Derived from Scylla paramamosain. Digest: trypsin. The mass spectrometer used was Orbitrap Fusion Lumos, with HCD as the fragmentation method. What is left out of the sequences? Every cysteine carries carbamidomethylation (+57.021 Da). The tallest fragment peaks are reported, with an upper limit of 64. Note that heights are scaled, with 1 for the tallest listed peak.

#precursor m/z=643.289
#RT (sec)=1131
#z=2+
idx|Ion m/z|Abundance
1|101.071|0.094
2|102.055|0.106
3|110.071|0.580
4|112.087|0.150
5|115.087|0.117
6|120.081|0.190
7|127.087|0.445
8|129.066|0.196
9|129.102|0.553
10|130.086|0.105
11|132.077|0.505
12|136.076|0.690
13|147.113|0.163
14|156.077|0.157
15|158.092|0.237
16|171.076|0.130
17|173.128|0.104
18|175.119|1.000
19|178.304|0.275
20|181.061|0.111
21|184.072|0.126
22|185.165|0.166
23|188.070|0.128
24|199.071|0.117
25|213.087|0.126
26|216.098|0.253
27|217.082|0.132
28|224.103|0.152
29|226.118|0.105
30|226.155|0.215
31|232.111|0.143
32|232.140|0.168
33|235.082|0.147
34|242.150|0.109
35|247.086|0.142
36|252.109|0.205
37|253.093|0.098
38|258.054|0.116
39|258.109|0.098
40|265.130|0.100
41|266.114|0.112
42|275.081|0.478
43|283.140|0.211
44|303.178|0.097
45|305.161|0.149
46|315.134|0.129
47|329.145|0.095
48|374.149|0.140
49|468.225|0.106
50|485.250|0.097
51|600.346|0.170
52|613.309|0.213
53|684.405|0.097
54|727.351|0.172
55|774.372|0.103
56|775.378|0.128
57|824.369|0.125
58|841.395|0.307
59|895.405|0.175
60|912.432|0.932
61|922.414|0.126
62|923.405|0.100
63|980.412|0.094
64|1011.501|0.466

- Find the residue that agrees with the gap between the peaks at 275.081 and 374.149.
  The gap equals 99.068 and corresponds to valine (V), which has a residue mass of 99.068.

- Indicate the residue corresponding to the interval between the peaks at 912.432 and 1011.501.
  Measured gap 99.069 versus residue mass 99.068: a match to valine (V).

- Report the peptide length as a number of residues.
  Number of residues: 11.

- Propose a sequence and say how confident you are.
  NCVANNGAYFR
Certainty: firm, 99%

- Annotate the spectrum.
  y1 at 175.12 | y8 at 912.43 | imm Y at 136.08 | b2 at 275.08 | y9 at 1011.50 | y7 at 841.40 | y1-NH3 at 158.09 | y5 at 613.31 | internal GA at 129.07 | imm F at 120.08 | y8-NH3 at 895.41 | y6 at 727.35 | imm R-NH3 at 112.09 | y2-NH3 at 305.16 | a2 at 247.09 | b3 at 374.15 | y7-NH3 at 824.37 | b2-NH3 at 258.05 | y3-NH3 at 468.23 | y3 at 485.25 | internal GA-CO at 101.07

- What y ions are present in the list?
  y1, y3, y5, y6, y7, y8 and y9.

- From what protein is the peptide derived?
  Cryptocyanin (O3P69_003807, A0AAW0UFM7), residues 137 to 147.

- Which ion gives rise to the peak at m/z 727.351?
  m/z 727.351 is due to y6, that is, the last 6 residues (NGAYFR), charge 1+.